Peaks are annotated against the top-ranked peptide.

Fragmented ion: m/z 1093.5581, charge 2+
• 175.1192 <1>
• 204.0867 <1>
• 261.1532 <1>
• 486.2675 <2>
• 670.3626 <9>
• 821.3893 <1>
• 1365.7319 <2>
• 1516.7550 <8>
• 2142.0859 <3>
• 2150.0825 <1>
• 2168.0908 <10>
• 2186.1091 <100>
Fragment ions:
y1 +R	175.1192
y6	670.3626
y12	1365.7319
b8	821.3893
b14	1516.7550
precursor	2186.1091
Top hit: FSTGGTNRPAIWIDTGIHSR (toss-up, 60%); alternatively something else (toss-up, 40%)

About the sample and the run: This sample is of Mus musculus origin. Recorded for this sample: strain: NOD; material: pancreatic islets. The enzyme used for digestion was trypsin. The spectra were recorded on timsTOF. The software merged each recognised isotope cluster into one peak at charge 1.